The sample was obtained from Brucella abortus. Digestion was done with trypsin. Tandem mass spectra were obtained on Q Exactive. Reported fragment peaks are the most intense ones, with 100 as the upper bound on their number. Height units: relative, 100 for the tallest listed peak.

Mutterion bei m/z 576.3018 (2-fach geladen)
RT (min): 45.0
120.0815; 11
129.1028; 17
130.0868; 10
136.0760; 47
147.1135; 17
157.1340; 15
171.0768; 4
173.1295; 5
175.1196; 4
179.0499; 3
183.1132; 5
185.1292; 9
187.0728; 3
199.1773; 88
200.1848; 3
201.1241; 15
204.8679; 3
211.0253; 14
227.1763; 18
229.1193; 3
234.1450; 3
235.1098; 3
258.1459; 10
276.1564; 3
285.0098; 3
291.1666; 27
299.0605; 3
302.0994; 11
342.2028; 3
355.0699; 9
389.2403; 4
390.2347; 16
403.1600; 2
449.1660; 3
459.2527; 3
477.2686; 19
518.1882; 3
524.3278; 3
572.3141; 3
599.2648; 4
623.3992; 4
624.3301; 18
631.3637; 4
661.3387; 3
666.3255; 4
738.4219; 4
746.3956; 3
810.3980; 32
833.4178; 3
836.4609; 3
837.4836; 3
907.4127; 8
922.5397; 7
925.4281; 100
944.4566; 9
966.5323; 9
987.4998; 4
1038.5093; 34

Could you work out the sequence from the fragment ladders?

Precursor (2+) at m/z 576.3018: neutral mass 1150.589 Da.

y series (read from the C-terminus; start 19.018, water plus a proton):
y1 147.1135: +128.0957 = K
y2 234.1450: +87.0315 = S
y3 291.1666: +57.0216 = G
y4 390.2347: +99.0681 = V
y5 477.2686: +87.0339 = S
y6 624.3301: +147.0615 = F
y 810.3980: +186.0679 = a gap that fits W, or A + D, or E + G (order open)
y 925.4281: +115.0301 = D
y 1038.5093: +113.0812 = L/I
Interval from the last y ion to the full peptide (MH+): 113.09 = L/I

b ladder from the N-terminus, baseline proton = 1.007:
b2 227.1763: +226.1690 = perhaps L/I + L/I
b3 342.2028: +115.0265 = D

From these steps alone: LLD<gap 186.0679>FSVGSK. Mass does not tell L from I, so L stands for either.

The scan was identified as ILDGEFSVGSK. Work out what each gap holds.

186.0679 Da is GE, whose residues add up to 186.064.
Total: 1150.587 Da calculated, 1150.589 Da from the precursor.

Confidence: 99%
Ion assignments: [(925.43, "y9"), (199.18, "a2"), (1038.51, "y10"), (810.40, "y8"), (291.17, "y3"), (477.27, "y5"), (624.33, "y6"), (227.18, "b2"), (129.10, "y1-18"), (147.11, "y1"), (390.23, "y4"), (201.12, "internal-LD-28"), (302.10, "internal-DGE"), (120.08, "immonium F"), (130.09, "y1-17"), (907.41, "y9-18"), (235.11, "internal-FS"), (449.17, "internal-DGEF"), (187.07, "internal-GE"), (342.20, "b3"), (459.25, "y5-18"), (234.15, "y2"), (229.12, "internal-LD")]